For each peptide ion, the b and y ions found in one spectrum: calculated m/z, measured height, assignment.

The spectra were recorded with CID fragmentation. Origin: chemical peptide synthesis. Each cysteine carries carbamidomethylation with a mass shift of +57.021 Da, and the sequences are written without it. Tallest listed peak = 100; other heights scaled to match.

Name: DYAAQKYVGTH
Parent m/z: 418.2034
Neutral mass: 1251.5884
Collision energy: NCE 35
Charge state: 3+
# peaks
129.066 1.3 y2^2, 156.077 5.2 y1
207.111 1.7 y4^2, 257.124 1.0 y2
279.098 20.5 b2, 288.642 1.8 y5^2
314.146 18.5 y3, 339.166 4.9 b6^2
350.135 10.2 b3, 352.690 2.8 y6^2
413.214 2.8 y4, 421.172 0.3 b4
452.238 24.0 y8^2, 470.232 11.3 b8^2
487.756 100.0 y9^2, 549.230 3.4 b5
549.267 3.4 b10^2, 576.278 4.3 y5
677.325 3.2 b6, 704.373 0.7 y6
832.431 0.1 y7, 840.389 3.3 b7
939.457 0.1 b8, 974.505 0.1 y9

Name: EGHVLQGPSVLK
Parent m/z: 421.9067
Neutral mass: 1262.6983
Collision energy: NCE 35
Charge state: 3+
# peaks
147.113 8.5 y1, 180.136 0.1 y3^2
187.071 0.4 b2, 212.103 0.2 b4^2
223.652 0.1 y4^2, 260.197 6.5 y2
268.645 20.0 b5^2, 272.179 44.9 y5^2
300.689 28.6 y6^2, 324.130 33.6 b3
332.674 11.8 b6^2, 359.265 4.1 y3
361.185 6.6 b7^2, 364.719 12.1 y7^2
409.711 0.8 b8^2, 446.297 11.3 y4
453.227 0.9 b9^2, 470.795 1.7 y9^2
502.762 1.7 b10^2, 536.283 14.4 b5
543.350 63.3 y5, 559.304 4.7 b11^2
567.835 0.6 y11^2, 600.372 100.0 y6
664.341 3.8 b6, 721.363 3.1 b7
728.430 4.0 y7, 841.514 0.1 y8
905.448 0.1 b9, 1004.516 0.3 b10

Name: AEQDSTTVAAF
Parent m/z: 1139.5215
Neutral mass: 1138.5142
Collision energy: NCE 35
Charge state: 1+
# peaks
329.146 0.9 b3, 407.229 1.9 y4
444.173 9.0 b4, 508.277 1.5 y5
531.205 4.5 b5, 609.324 2.8 y6
632.252 6.6 b6, 696.356 2.5 y7
733.300 9.7 b7, 811.383 0.9 y8
832.368 63.0 b8, 903.405 49.8 b9
939.442 10.9 y9, 974.443 100.0 b10
1068.484 0.5 y10

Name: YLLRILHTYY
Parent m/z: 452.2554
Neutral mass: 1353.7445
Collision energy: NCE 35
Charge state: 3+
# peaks
182.081 32.3 y1, 273.674 2.1 b4^2
277.155 14.9 b2, 292.129 0.1 y4^2
330.216 2.0 b5^2, 345.145 4.8 y2
386.758 1.7 b6^2, 390.239 0.8 b3
405.213 0.3 y6^2, 446.192 5.8 y3
455.287 0.8 b7^2, 483.264 5.0 y7^2
505.811 25.5 b8^2, 539.806 100.0 y8^2
546.340 0.7 b4, 583.251 1.9 y4
587.343 64.8 b9^2, 596.348 27.7 y9^2
659.424 0.6 b5, 696.335 0.6 y5
772.508 2.1 b6, 809.419 0.5 y6
909.567 0.3 b7, 965.520 0.1 y7
1010.615 0.1 b8

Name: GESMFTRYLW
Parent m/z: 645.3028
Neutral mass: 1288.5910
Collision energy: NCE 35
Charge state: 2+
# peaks
187.071 0.8 b2, 205.097 23.6 y1
274.103 2.9 b3, 318.181 9.3 y2
369.700 0.4 y5^2, 405.144 2.0 b4
405.184 2.0 b7^2, 443.235 0.7 y6^2
481.245 5.9 y3, 486.716 4.0 b8^2
543.258 39.2 b9^2, 552.212 10.2 b5
552.271 10.2 y8^2, 637.346 14.4 y4
653.260 0.6 b6, 738.393 12.5 y5
809.361 14.8 b7, 885.462 14.8 y6
972.424 16.3 b8, 1016.502 2.4 y7
1085.508 100.0 b9, 1103.534 3.8 y8

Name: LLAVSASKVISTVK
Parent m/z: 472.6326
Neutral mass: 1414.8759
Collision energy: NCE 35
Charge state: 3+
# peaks
147.113 0.2 y1, 174.118 0.1 y3^2
217.634 0.3 y4^2, 227.175 8.6 b2
246.181 0.3 y2, 274.176 0.4 y5^2
298.213 1.5 b3, 323.710 0.6 y6^2
347.229 0.8 y3, 385.742 1.4 b8^2
397.281 1.6 b4, 431.274 0.9 y8^2
434.261 1.9 y4, 435.276 3.0 b9^2
484.313 0.5 b5, 491.818 0.2 b10^2
510.308 4.8 y10^2, 535.334 0.1 b11^2
547.345 1.8 y5, 555.350 0.3 b6
559.843 4.2 y11^2, 585.858 0.4 b12^2
595.361 100.0 y12^2, 635.392 0.7 b13^2
642.382 0.5 b7, 646.413 1.2 y6
651.903 10.6 y13^2, 770.477 0.8 b8
774.508 0.1 y7, 861.540 0.1 y8
869.545 0.5 b9, 932.578 0.1 y9
982.630 0.1 b10, 1019.610 0.1 y10

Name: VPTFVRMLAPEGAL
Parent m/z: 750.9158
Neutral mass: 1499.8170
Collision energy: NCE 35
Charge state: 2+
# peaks
260.160 0.7 y3, 298.176 1.7 b3
389.203 1.0 y4, 416.231 0.1 b7^2
445.245 2.5 b4, 479.263 1.0 y9^2
486.256 69.5 y5, 508.292 1.0 b9^2
528.797 1.2 y10^2, 544.313 2.4 b5
557.293 43.4 y6, 602.331 1.4 y11^2
621.339 7.5 b11^2, 649.850 10.9 b12^2
670.377 5.0 y7, 685.368 55.5 b13^2
700.414 6.3 b6, 701.382 12.2 y13^2
801.417 3.0 y8, 831.455 3.4 b7
944.539 55.7 b8, 957.519 7.5 y9
1015.576 100.0 b9, 1056.587 4.5 y10
1112.629 3.4 b10, 1203.655 1.5 y11
1241.671 3.5 b11, 1298.693 1.4 b12
1304.703 2.3 y12, 1369.730 1.7 b13
1401.756 0.1 y13

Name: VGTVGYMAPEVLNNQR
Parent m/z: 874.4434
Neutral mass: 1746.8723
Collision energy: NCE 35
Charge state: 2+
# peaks
258.145 0.2 b3, 303.178 0.7 y2
357.213 0.8 b4, 414.235 0.5 b5
417.220 2.2 y3, 485.259 0.7 y8^2
520.778 0.2 y9^2, 531.263 10.7 y4
577.298 2.0 b6, 586.298 0.3 y10^2
644.347 13.6 y5, 667.830 0.4 y11^2
696.340 0.9 y12^2, 708.339 3.9 b7
743.416 9.6 y6, 745.875 2.3 y13^2
779.376 9.5 b8, 872.458 0.1 y7
876.428 0.1 b9, 969.511 100.0 y8
1005.471 2.0 b10, 1040.548 44.3 y9
1104.539 3.7 b11, 1171.589 24.7 y10
1217.623 2.6 b12, 1331.666 1.1 b13
1334.652 6.2 y11, 1391.674 11.1 y12
1445.709 0.6 b14, 1490.742 0.3 y13
1573.768 0.6 b15, 1591.790 0.1 y14
1648.811 0.1 y15

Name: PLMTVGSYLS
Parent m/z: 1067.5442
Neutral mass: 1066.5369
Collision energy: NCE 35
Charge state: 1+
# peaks
342.185 3.2 b3, 382.197 0.8 y3
443.232 11.9 b4, 469.229 0.2 y4
526.251 1.4 y5, 542.301 12.0 b5
599.322 7.1 b6, 625.319 8.1 y6
686.354 7.8 b7, 726.367 7.9 y7
849.417 45.4 b8, 857.407 9.0 y8
962.502 100.0 b9, 970.491 0.7 y9

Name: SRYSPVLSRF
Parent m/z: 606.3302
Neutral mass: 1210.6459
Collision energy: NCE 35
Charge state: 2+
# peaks
166.086 0.1 y1, 244.140 23.3 b2
296.148 2.9 b5^2, 311.190 0.8 y5^2
322.187 6.6 y2, 359.716 6.9 y6^2
402.224 4.4 b7^2, 403.232 1.7 y7^2
407.204 7.2 b3, 409.219 13.7 y3
445.740 3.4 b8^2, 494.236 16.8 b4
522.303 18.3 y4, 523.791 100.0 b9^2
562.814 8.9 y9^2, 591.289 59.7 b5
621.372 7.3 y5, 690.357 52.0 b6
718.425 77.2 y6, 803.441 66.0 b7
805.457 55.3 y7, 890.473 26.2 b8
968.520 85.0 y8, 1046.574 0.8 b9

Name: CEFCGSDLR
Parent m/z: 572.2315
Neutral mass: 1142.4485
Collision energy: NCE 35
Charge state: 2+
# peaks
175.119 3.7 y1, 274.145 1.0 y5^2
288.203 59.3 y2, 290.081 33.5 b2
354.161 2.1 y6^2, 403.230 7.8 y3
427.695 5.5 y7^2, 437.149 38.1 b3
490.262 6.5 y4, 492.216 2.9 y8^2
547.283 49.6 y5, 597.180 15.4 b4
654.201 2.4 b5, 707.314 53.8 y6
741.233 2.9 b6, 854.383 100.0 y7
856.260 42.5 b7, 969.344 4.5 b8
983.425 1.8 y8